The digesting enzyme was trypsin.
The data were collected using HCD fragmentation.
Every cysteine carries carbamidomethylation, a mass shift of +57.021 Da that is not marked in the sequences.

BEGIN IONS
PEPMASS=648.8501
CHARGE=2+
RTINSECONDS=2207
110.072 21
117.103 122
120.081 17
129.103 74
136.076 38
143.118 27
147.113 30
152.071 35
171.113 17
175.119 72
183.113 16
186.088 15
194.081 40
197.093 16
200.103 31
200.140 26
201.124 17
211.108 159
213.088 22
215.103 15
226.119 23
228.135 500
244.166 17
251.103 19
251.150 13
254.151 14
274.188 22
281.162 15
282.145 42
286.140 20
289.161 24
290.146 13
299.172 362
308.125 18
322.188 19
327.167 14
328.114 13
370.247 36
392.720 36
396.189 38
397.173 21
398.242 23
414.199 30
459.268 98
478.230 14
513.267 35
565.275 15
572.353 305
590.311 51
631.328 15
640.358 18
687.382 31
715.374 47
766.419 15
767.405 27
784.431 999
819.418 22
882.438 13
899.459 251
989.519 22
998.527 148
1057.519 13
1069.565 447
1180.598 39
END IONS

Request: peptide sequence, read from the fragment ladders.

Given a precursor m/z of 648.8501 and a charge of 2+, the neutral mass equals 1295.686 Da.

y ions, from the C-terminus, starting at water plus a proton (19.018):
y1 175.119: +156.101 = R
y2 289.161: +114.042 = N
y4 459.268: +170.107 = a gap that fits A + V, or G + L/I (order open)
y5 572.353: +113.085 = L/I
y6 687.382: +115.029 = D
y7 784.431: +97.049 = P
y8 899.459: +115.028 = D
y9 998.527: +99.068 = V
y10 1069.565: +71.038 = A
Interval from the last y ion to the full peptide (MH+): 227.13 = a gap that fits A + R, or L/I + N, or Q + V (order open)

b series from the N-terminal end, starting value H+ (1.007):
b2 228.135: +227.128 = a gap that fits A + R, or L/I + N, or Q + V (order open)
b3 299.172: +71.037 = A
b4 398.242: +99.070 = V
b5 513.267: +115.025 = D

These singly charged ions give only part of the sequence: <227.128>AVDPDL<170.107>NR. Each L may be isoleucine.

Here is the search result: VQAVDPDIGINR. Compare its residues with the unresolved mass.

Gap 227.128 -> VQ (227.127)
Gap 170.107 -> GI (170.106)
The peptide's calculated mass is 1295.683 Da.

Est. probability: 0.99
Marked peaks:
m/z 784.431: y7
m/z 228.135: b2
m/z 1069.565: y10
m/z 299.172: b3
m/z 572.353: y5
m/z 899.459: y8
m/z 211.108: b2-NH3
m/z 998.527: y9
m/z 459.268: y4
m/z 175.119: y1
m/z 590.311: y11-H2O++
m/z 282.145: b3-NH3
m/z 1180.598: y11-NH3
m/z 392.720: y7++
m/z 370.247: a4
m/z 513.267: b5
m/z 200.103: QA internal
m/z 687.382: y6
m/z 414.199: QAVD internal
m/z 767.405: y7-NH3
m/z 143.118: AV-CO internal
m/z 200.140: a2
m/z 289.161: y2
m/z 398.242: b4
m/z 213.088: DP internal
m/z 286.140: AVD internal
m/z 171.113: AV internal
m/z 766.419: y7-H2O
m/z 281.162: b3-H2O
m/z 215.103: VD internal
m/z 328.114: DPD internal
m/z 882.438: y8-NH3